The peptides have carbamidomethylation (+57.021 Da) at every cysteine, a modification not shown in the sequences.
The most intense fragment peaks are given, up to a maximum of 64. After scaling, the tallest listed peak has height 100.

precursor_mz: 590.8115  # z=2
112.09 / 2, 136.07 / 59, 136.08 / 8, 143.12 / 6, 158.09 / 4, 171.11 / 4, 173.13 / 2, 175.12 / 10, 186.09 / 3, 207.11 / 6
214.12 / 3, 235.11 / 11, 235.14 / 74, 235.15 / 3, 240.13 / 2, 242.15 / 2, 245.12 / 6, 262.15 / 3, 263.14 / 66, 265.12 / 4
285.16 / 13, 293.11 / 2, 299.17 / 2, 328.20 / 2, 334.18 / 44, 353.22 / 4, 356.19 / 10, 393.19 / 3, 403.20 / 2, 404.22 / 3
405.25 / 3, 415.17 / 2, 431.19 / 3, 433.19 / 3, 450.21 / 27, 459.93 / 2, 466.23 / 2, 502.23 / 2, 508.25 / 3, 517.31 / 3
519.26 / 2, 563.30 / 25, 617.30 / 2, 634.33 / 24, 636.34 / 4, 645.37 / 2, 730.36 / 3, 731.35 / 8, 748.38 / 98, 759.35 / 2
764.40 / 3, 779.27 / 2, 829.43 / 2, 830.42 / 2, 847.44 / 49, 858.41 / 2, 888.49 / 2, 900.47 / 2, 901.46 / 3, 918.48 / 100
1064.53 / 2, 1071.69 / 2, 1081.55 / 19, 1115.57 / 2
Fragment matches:
ion	m/z
y1 +R	175.12
y2 +S	262.15
y3 +M	393.19
y4 +G	450.21
y5 +I	563.30
y6 +A	634.33
y7 +N	748.38
y8 +V	847.44
y9 +A	918.48
y10 +Y	1081.55
b2 +VY	263.14
b3 +A	334.18
y1-NH3	158.09
y4-NH3	433.19
y6-NH3	617.30
y7-H2O	730.36
y7-NH3	731.35
y8-H2O	829.43
y8-NH3	830.42
y9-H2O	900.47
y10-NH3	1064.53
b9-H2O	901.46
a2	235.14
int(AV-CO)	143.12
int(AV)	171.11
int(NA)	186.09
int(YA-CO)	207.11
int(VN)	214.12
int(YA)	235.11
int(AIG)	242.15
int(AVN)	285.16
int(NAI)	299.17
int(AVNA)	356.19
imm R-NH3	112.09
imm Y	136.07
Putative peptide: VYAVNAIGMSR, probability 99%
Mods: none
Calculated monoisotopic mass: 1179.6070 Da
Precursor mass error: +1.2 ppm
Intensity explained: 89%
Species: Homo sapiens
Observed mass: 1179.608 Da
Stretches of unproven order: none

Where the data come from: The sample was obtained from Homo sapiens. Conditions of this sample: clinical group: histologically normal; time: adult; material: heart; extract: SDS-PAGE gel protein fractionation; method: gel fractionation, LTQ Orbitrap Elite; fraction: 11. Digested with trypsin. Peptides were fragmented with HCD.